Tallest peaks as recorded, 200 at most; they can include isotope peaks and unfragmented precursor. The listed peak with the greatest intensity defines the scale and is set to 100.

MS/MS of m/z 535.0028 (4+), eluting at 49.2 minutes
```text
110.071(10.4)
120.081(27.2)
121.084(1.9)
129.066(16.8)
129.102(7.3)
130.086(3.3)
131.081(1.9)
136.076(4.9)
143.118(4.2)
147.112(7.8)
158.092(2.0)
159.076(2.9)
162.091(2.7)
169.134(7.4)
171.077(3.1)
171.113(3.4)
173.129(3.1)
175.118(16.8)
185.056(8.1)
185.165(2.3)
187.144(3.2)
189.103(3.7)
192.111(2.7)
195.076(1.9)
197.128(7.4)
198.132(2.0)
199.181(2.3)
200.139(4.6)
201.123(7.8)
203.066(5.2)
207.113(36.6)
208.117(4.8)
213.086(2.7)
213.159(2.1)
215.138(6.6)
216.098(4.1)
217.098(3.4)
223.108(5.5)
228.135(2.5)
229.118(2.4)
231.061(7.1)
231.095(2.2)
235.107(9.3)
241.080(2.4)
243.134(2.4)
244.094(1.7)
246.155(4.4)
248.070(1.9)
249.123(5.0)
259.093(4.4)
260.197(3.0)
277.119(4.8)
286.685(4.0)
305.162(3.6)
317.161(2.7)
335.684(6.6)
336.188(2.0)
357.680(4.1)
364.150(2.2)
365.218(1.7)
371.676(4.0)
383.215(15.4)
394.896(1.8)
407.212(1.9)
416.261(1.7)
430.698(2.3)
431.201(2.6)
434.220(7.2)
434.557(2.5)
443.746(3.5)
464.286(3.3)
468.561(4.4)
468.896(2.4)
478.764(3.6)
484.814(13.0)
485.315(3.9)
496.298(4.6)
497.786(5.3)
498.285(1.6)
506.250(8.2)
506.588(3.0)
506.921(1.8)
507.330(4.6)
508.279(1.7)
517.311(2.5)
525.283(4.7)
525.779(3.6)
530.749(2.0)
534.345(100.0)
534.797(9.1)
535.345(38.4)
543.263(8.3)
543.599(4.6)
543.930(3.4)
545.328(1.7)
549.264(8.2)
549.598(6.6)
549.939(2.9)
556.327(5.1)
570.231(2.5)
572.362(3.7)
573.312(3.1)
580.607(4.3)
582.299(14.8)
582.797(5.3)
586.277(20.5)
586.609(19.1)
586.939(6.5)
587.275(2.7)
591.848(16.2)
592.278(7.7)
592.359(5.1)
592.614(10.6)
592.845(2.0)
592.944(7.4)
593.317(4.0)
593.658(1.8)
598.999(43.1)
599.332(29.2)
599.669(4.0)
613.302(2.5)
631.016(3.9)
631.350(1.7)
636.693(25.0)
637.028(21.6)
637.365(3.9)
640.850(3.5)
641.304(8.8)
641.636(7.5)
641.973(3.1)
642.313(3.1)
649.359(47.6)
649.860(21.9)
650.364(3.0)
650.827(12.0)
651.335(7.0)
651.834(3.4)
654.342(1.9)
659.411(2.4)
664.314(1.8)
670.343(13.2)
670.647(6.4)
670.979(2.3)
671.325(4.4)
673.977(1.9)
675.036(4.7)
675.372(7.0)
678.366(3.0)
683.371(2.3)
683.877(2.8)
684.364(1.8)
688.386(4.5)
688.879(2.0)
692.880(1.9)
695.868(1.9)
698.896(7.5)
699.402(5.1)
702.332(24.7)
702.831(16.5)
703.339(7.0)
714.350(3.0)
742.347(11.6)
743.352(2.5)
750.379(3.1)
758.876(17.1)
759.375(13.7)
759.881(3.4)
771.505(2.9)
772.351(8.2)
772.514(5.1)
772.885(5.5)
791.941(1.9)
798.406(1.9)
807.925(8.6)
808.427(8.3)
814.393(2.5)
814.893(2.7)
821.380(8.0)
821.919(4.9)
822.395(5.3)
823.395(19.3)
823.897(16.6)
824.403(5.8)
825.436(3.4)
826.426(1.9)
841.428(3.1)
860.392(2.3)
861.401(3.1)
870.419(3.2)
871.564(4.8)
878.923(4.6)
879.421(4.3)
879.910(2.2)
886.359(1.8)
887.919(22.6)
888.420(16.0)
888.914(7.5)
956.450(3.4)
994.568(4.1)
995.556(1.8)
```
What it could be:
- GASFEELCHNYAQDRLQR - firm, 99%
Molecular formula: C90H137N29O30S
Monoisotopic mass: 2135.9807 Da
Precursor error: +0.7 ppm
Matched intensity: 30%
Bonds covered: 13 of 17
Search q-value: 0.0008
Protein match: Unconventional myosin-XVIIIa (Myo18a, Q9JMH9)
Species: Mus musculus
Measured neutral mass: 2135.982 Da
Fragment assignments: {"110.071": "imm. H", "120.081": "imm. F", "121.084": "imm. F M+1", "129.066": "b2", "136.076": "imm. Y", "158.092": "y1-NH3", "175.118": "y1", "216.098": "b3", "286.685": "y4++", "335.684": "y5-NH3++", "336.188": "y5-NH3++ M+1", "364.150": "int(SFE)", "416.261": "y3", "434.220": "y10+++", "434.557": "y10+++ M+1", "443.746": "y7++", "468.561": "y11+++", "468.896": "y11+++ M+1", "506.250": "y12+++", "506.588": "y12+++ M+1", "506.921": "y12+++ M+2", "525.283": "y8++", "530.749": "parent-NH3++++", "549.264": "y13+++", "549.598": "y13+++ M+1", "572.362": "y4", "582.299": "y9++", "582.797": "y9++ M+1", "592.278": "y14+++", "592.614": "y14+++ M+1", "592.944": "y14+++ M+2", "641.304": "y15+++", "641.636": "y15+++ M+1", "641.973": "y15+++ M+2", "642.313": "y15+++ M+3", "650.827": "y10++", "651.335": "y10++ M+1", "651.834": "y10++ M+2", "702.332": "y11++", "702.831": "y11++ M+1", "703.339": "y11++ M+2", "758.876": "y12++", "759.375": "y12++ M+1", "759.881": "y12++ M+2", "814.393": "y13-H2O++", "814.893": "y13-H2O++ M+1", "823.395": "y13++", "823.897": "y13++ M+1", "824.403": "y13++ M+2", "887.919": "y14++", "888.420": "y14++ M+1", "888.914": "y14++ M+2"}

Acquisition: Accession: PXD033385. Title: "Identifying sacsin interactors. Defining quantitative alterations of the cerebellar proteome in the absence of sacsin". Organisms in this study: Homo sapiens and Mus musculus. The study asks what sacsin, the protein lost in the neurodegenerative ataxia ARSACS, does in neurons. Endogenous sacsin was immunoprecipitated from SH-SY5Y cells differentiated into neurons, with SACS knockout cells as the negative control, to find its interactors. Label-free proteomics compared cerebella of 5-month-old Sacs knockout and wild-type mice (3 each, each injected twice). Conditions of this sample: strain: C57BL/6; material: cerebellum; genotype: wild type; extract: whole tissue lysate (8 M urea); method: Orbitrap Exploris 480. Protease used: trypsin. Fragmentation = HCD.